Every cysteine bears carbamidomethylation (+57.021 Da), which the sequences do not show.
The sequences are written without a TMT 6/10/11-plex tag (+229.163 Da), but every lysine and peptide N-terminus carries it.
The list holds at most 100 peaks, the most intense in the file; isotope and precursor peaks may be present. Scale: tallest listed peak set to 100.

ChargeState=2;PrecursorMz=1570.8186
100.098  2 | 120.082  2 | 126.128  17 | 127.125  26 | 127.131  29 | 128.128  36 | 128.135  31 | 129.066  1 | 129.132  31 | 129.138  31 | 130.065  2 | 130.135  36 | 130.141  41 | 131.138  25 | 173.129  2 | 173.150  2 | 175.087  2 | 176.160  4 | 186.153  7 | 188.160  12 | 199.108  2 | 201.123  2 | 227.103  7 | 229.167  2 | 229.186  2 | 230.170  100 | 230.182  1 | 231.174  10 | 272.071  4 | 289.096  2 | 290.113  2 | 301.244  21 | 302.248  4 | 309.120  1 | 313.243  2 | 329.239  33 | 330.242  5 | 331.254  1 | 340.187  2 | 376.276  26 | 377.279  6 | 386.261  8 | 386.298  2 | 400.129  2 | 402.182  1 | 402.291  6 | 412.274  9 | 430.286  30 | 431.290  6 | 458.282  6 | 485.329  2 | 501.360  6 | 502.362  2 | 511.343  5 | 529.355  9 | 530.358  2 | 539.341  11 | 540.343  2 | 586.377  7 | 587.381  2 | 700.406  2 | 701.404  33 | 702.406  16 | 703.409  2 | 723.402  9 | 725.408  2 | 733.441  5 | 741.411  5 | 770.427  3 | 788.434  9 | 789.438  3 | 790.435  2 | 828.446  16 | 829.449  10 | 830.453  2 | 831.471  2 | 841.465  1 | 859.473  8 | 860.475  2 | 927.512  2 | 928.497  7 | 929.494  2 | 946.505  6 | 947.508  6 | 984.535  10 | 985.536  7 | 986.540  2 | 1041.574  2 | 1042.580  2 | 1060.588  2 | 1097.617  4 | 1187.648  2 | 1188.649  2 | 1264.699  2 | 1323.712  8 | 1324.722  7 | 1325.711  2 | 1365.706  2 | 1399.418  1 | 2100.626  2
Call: VTVGDSASLQCQLAGTPEIGVSW[+15.9949]YK [75%] / something unlisted [25%]
Neutral mass: 3139.623 Da
Peak identities: 126.13: reporter; 127.13: reporter; 127.13: reporter; 128.13: reporter; 128.14: reporter; 129.07: int AG; 129.13: reporter; 129.14: reporter; 130.14: reporter; 130.14: reporter; 131.14: reporter; 173.13: int TV-CO; 199.11: int TP; 201.12: int TV; 227.10: int PE; 230.17: whole tag; 231.17: whole tag+i; 289.10: int QC; 290.11: int SW[+15.9949]; 301.24: a1; 302.25: a1+i; 329.24: b1; 330.24: b1+i; 340.19: int PEI; 376.28: y1; 377.28: y1+i; 402.18: int LQC; 402.29: a2; 412.27: b2-H2O; 430.29: b2; 431.29: b2+i; 501.36: a3; 502.36: a3+i; 511.34: b3-H2O; 529.36: b3; 530.36: b3+i; 539.34: y2; 540.34: y2+i; 586.38: b4; 587.38: b4+i; 701.40: b5; 702.41: b5+i; 703.41: b5+2i; 723.40: y3-H2O; 741.41: y3; 770.43: b6-H2O; 788.43: b6; 789.44: b6+i; 790.44: b6+2i; 828.45: y4; 829.45: y4+i; 830.45: y4+2i; 841.47: b7-H2O; 859.47: b7; 860.48: b7+i; 927.51: y5; 928.50: b8-H2O; 929.49: b8-H2O+i; 946.51: b8; 947.51: b8+i; 984.54: y6; 985.54: y6+i; 986.54: y6+2i; 1041.57: b9-H2O; 1042.58: b9-H2O+i; 1097.62: y7; 1187.65: b10; 1188.65: b10+i; 1323.71: y9; 1324.72: y9+i

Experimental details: The sample material stems from Mus musculus. Sample conditions: strain: C57BL/6 background; material: tibialis anterior muscle; health: mixed: healthy and Duchenne muscular dystrophy models; time: 16 weeks of age; multiplexed genotypes: wild type, mdx, mdx52 (3 mice each); fraction: IEF fraction 37. Digestion: trypsin. The instrument in this experiment was Q Exactive; ions were fragmented by HCD.